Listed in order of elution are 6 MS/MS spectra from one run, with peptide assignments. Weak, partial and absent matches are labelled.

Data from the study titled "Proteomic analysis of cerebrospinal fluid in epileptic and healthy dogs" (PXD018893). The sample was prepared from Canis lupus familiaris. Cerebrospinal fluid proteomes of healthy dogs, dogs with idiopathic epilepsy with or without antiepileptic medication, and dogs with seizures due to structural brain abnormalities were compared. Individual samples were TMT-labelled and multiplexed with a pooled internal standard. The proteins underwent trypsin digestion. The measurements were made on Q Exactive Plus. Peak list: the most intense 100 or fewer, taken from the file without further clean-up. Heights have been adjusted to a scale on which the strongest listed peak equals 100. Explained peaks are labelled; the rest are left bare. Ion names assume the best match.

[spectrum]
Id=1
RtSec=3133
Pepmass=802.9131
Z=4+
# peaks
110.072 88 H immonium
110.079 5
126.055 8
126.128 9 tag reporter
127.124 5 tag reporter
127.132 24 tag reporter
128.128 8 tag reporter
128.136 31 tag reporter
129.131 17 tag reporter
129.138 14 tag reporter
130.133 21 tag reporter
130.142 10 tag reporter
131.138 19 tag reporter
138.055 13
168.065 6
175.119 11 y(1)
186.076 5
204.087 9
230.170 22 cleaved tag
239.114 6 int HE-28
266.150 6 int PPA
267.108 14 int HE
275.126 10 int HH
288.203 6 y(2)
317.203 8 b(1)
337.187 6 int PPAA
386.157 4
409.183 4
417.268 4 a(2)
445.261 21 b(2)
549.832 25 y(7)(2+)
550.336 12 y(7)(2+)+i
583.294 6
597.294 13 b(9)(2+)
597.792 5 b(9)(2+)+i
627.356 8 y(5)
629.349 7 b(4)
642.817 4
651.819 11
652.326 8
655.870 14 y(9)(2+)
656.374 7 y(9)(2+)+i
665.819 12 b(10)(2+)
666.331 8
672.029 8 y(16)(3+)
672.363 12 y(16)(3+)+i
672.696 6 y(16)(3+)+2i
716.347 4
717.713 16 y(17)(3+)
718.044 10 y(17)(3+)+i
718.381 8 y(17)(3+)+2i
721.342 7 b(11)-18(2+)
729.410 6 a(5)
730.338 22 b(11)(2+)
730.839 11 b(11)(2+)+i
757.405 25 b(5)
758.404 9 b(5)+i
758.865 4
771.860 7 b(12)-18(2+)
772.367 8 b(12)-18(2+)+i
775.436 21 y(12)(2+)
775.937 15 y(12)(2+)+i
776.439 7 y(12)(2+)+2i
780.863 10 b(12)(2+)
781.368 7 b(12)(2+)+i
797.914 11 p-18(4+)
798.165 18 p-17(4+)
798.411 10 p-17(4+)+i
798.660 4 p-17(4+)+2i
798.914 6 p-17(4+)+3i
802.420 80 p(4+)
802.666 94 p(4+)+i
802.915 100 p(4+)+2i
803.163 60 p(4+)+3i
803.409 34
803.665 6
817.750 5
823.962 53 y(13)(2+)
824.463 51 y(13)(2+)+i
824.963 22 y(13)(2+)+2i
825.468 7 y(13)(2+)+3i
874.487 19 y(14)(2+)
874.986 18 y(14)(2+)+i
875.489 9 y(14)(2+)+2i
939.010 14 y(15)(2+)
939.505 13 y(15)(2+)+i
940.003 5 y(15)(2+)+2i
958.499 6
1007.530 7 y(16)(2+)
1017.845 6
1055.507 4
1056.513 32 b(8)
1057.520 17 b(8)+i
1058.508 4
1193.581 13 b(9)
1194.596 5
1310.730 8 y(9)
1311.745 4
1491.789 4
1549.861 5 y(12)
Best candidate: [TMT6plex]-SQPSQPSDHHETPPAAPDK[TMT6plex]NPQNIR isolated at M+2 [almost certain, 99%]

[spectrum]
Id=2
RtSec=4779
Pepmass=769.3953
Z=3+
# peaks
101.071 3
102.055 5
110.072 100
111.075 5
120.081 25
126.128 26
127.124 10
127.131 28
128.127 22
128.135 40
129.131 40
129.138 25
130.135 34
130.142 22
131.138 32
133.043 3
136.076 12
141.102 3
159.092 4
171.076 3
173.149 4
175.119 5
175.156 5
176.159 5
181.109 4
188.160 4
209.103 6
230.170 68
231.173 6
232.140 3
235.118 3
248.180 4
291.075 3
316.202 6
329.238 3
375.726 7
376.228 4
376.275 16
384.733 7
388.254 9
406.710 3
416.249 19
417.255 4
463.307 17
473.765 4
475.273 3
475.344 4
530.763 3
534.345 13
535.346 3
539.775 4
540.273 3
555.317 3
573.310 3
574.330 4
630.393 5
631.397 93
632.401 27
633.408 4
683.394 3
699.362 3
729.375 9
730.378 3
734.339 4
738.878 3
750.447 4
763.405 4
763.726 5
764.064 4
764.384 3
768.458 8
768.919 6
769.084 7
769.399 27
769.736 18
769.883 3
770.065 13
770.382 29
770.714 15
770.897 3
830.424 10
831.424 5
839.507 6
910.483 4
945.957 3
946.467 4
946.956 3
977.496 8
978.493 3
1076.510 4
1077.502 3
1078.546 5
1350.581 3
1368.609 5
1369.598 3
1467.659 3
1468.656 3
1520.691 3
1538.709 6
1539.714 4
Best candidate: unknown

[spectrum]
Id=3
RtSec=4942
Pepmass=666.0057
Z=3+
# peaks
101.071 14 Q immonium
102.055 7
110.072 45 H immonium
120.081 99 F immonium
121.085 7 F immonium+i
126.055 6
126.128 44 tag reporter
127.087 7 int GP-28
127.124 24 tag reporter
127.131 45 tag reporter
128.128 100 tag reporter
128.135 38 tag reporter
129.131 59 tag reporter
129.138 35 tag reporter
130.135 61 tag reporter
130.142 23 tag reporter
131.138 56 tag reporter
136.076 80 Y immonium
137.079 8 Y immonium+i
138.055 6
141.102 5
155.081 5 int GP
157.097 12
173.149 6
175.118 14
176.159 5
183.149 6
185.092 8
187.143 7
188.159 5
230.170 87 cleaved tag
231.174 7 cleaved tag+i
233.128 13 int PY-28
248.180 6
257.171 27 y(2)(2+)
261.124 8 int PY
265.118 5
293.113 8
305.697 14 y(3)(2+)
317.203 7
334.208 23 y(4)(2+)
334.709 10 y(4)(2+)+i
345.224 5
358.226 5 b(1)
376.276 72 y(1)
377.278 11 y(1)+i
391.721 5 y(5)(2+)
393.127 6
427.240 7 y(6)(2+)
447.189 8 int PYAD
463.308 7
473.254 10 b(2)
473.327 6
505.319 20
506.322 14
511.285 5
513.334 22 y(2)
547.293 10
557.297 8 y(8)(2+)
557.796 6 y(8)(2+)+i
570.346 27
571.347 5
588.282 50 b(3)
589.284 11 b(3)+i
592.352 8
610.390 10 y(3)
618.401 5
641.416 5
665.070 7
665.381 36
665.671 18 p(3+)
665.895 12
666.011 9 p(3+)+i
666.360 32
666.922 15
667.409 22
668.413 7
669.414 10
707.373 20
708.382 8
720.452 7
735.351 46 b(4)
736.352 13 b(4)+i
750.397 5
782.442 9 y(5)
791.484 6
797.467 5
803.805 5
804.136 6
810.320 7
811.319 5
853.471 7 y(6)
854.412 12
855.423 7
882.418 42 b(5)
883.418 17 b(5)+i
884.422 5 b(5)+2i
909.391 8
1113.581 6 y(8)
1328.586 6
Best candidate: [TMT6plex]-QDDFFPYADGPHK[TMT6plex] isolated at M+1 [almost certain, 99%]

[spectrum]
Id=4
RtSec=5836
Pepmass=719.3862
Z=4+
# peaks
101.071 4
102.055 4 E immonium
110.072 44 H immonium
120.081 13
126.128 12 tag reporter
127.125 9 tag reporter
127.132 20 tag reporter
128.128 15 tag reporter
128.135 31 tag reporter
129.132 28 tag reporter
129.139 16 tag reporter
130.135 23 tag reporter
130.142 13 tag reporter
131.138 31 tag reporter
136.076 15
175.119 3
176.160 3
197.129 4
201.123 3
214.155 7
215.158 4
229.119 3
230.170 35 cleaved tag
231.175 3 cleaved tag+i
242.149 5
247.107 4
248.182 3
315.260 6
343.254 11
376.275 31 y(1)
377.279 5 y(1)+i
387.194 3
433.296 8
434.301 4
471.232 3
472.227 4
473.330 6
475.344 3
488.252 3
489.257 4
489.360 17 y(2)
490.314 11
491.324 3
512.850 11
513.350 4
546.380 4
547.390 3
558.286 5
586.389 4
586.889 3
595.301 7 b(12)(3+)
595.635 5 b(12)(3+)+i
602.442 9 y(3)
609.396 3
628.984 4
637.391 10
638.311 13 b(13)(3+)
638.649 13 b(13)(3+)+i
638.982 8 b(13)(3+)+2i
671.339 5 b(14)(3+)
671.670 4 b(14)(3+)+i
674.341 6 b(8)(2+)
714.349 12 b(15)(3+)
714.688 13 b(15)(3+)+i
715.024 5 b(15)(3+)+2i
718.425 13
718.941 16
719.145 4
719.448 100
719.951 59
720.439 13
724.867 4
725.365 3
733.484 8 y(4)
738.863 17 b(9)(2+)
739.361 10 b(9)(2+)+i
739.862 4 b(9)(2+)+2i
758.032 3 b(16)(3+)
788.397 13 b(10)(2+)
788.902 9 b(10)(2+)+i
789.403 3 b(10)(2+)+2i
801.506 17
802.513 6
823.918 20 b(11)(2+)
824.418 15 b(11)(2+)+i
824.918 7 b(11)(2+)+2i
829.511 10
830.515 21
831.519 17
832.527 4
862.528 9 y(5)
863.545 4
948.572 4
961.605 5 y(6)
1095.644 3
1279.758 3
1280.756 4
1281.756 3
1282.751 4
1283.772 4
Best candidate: [TMT6plex]-DTDK[TMT6plex]EEGNEVAHEVEMIIK[TMT6plex] isolated at M+1 [almost certain, 99%]

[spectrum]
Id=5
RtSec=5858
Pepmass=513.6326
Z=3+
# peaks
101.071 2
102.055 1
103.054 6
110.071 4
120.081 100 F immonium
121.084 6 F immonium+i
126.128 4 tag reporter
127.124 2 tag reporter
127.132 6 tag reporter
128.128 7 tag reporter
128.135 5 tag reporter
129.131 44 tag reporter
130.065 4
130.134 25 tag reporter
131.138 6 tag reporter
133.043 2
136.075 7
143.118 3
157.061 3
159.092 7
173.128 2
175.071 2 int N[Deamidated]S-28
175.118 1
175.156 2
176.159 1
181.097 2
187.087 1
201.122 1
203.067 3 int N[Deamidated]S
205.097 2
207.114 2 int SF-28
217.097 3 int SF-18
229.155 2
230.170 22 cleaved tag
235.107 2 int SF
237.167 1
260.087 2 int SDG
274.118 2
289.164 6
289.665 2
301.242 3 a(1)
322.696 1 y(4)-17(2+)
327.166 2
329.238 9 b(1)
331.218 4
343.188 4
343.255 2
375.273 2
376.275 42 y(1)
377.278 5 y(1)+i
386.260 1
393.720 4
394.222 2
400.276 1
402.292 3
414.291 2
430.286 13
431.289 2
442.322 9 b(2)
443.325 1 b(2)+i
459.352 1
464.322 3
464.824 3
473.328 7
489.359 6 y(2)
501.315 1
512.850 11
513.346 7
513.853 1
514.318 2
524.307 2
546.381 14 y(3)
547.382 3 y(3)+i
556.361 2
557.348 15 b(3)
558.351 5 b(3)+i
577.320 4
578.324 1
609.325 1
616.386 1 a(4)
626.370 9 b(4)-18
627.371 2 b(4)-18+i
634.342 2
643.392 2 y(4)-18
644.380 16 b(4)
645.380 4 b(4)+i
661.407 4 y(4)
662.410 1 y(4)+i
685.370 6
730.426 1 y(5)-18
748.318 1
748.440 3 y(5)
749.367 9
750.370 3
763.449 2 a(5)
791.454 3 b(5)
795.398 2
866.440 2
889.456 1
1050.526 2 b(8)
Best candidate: [TMT6plex]-VLN[Deamidated]SFSDGLK[TMT6plex] [almost certain, 99%]
Mass error: +0.1 ppm

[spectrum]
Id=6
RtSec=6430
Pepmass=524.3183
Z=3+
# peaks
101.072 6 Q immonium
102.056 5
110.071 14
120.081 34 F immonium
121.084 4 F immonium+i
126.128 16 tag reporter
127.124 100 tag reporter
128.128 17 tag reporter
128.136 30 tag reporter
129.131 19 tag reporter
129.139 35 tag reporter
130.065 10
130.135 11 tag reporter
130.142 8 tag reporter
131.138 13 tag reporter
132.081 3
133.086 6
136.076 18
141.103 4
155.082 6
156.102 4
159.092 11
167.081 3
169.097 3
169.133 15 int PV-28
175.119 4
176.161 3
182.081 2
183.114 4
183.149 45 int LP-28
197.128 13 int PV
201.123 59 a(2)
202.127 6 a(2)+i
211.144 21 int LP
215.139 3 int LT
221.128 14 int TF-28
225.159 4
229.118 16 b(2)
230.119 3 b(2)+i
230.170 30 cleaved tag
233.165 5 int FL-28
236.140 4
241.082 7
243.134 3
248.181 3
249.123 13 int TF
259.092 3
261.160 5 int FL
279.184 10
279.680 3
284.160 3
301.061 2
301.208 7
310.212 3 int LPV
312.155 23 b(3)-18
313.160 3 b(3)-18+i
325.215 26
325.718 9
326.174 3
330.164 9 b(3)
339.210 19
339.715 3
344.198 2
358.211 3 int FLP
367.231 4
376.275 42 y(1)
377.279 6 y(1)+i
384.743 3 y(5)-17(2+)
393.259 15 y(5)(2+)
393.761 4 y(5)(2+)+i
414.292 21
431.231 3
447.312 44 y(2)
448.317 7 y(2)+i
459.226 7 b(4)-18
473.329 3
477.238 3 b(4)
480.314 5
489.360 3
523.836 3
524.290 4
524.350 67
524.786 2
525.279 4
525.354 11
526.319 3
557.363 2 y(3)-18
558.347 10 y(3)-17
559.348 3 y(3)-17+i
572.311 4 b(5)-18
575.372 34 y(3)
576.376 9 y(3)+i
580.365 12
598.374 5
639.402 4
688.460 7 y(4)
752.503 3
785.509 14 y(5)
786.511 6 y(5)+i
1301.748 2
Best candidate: DLTFLPVPIQAK[TMT6plex] [almost certain, 99%]
Mass error: -0.2 ppm